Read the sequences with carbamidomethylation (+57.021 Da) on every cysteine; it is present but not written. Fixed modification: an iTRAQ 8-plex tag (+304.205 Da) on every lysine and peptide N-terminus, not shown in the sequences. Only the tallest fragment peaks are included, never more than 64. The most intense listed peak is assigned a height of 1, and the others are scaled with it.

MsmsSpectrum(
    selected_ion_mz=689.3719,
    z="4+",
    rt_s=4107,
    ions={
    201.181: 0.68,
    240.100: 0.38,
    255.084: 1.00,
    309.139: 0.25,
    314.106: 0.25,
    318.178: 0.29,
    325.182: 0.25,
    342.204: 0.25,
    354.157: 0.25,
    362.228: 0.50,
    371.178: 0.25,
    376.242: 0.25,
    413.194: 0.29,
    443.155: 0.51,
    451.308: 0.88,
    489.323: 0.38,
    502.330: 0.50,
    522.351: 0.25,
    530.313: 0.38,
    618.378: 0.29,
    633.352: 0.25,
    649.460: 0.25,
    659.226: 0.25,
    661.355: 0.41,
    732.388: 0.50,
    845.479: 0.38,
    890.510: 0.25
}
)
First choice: GPAMALPSEEDFDALVSAVVK (probable, 90%)
Calculated mass: 2753.4771 Da | Bonds covered: 6 of 20 | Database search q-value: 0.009 | Protein match: DNA-binding protein SMUBP-2 (Ighmbp2, Q9EQN5) | Residues: 865-885 | Species: Rattus norvegicus | Residues the ladder does not order: P2-A3, P7-V20
Ions assigned: b1 at 362.228, y1 at 451.308, a3 at 502.330, b3 at 530.313, b4 at 661.355, b5 at 732.388, b6 at 845.479

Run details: Species: Rattus norvegicus. The sample was digested using trypsin. Acquisition was done on TripleTOF 5600.